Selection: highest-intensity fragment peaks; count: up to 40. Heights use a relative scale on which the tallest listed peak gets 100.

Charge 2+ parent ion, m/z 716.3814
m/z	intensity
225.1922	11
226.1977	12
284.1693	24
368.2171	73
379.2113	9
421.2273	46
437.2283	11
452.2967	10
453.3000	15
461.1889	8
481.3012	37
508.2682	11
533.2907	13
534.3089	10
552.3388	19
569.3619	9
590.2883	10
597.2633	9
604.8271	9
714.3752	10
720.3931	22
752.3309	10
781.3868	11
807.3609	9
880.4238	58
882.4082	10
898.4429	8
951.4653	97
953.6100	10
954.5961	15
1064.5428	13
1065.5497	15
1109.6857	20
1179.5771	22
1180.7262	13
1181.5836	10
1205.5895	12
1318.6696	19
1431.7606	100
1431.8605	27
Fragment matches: y(2) +HK = 284.1693 | y(3) +H = 421.2273 | y(4) +I = 534.3089 | y(5) +W = 720.3931 | y(6) +C(+57.02) = 880.4238 | y(7) +A = 951.4653 | y(8) +I = 1064.5428 | y(9) +D = 1179.5771 | y(9)^2+ = 590.2883 | b(3) +(+26.02)-LLD = 368.2171 | b(4) +I = 481.3012 | b(5) +A = 552.3388 | b(7) +C(+57.02)W = 898.4429 | a(2) = 225.1922 | precursor = 1431.7606 | internal-WIH = 437.2283 | y(8) M+1 = 1065.5497
Candidates, best first:
1. (+26.02)-LLDIAC(+57.02)WIHHK: 85%
Mods: an acetaldehyde adduct on the N-terminus and carbamidomethylation on C6; Mass error: -0.7 ppm; Backbone bonds with an ion: 8 of 10; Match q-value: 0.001; Protein: Cathepsin D (CTSD, P07339); Residues: 112-122; Species: Homo sapiens; Precursor neutral mass: 1430.748 Da

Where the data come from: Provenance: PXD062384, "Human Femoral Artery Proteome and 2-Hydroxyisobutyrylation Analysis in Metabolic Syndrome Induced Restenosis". Source species: Homo sapiens. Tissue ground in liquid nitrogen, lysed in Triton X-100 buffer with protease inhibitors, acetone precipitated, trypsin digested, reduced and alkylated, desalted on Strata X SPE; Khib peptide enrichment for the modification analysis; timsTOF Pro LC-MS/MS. The protease used was trypsin. Acquired on timsTOF Pro. Multiply charged fragments may be listed at their singly charged m/z, since the data were charge-deconvoluted.